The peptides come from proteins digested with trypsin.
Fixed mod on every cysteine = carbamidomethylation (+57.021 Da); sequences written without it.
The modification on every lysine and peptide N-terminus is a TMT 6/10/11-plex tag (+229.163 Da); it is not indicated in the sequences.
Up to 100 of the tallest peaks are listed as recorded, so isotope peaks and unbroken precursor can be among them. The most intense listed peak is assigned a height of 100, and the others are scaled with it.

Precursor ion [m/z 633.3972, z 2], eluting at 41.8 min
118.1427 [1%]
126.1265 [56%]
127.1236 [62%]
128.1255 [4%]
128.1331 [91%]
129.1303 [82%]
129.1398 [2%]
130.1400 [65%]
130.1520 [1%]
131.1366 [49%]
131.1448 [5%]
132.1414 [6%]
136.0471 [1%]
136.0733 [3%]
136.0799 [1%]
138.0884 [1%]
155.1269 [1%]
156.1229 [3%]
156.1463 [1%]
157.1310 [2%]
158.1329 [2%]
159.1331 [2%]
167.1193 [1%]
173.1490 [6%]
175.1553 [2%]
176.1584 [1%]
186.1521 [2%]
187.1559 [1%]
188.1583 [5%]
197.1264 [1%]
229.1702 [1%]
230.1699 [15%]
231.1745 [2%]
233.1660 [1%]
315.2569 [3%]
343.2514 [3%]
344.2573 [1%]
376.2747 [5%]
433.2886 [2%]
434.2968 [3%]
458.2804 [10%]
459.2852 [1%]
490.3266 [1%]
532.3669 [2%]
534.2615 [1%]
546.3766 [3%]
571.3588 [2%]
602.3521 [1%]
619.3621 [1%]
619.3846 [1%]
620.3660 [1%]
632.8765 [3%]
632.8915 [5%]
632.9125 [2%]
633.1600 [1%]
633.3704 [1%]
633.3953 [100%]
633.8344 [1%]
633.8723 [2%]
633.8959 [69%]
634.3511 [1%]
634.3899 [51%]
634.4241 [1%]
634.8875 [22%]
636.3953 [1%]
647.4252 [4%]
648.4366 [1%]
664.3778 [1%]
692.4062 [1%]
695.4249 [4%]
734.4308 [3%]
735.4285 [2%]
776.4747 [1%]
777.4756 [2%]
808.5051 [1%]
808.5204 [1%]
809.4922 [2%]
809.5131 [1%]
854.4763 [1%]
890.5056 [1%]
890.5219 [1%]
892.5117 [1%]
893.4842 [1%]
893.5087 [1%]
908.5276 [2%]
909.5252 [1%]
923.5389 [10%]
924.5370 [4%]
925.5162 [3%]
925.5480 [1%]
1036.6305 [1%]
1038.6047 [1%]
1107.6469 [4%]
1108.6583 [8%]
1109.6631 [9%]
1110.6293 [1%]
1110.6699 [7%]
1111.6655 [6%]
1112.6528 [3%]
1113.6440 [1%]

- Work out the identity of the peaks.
  376.27 [y1 +K]; 433.29 [y2 +G]; 532.37 [y3 +V]; 695.42 [y4 +Y]; 808.52 [y5 +L]; 923.54 [y6 +D]; 343.25 [b1 +I]; 458.28 [b2 +D]; 571.36 [b3 +L]; 734.43 [b4 +Y]; 890.52 [b6 +VG]; 315.26 [a1]; 633.40 [precursor^2]; 136.07 [imm. Y]; 230.17 [cleaved tag]; 126.13 [tag reporter]; 127.12 [tag reporter]; 128.13 [tag reporter]; 128.13 [tag reporter]; 129.13 [tag reporter]; 129.14 [tag reporter]; 130.14 [tag reporter]; 131.14 [tag reporter]; 131.14 [tag reporter]; 132.14 [tag reporter 13C]; 231.17 [cleaved tag 13C]; 344.26 [b1 13C]; 459.29 [b2 13C]; 633.90 [precursor^2 13C]; 735.43 [b4 13C]; 924.54 [y6 13C]; 925.55 [y6 13C2]

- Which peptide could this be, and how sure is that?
  IDLYVGK
Reliability: fairly confident
Next best: -

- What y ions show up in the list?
  y1, y2, y3, y4, y5 and y6.

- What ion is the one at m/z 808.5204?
  m/z 808.5204 is due to y5, that is, the last 5 residues (LYVGK), charge 1+.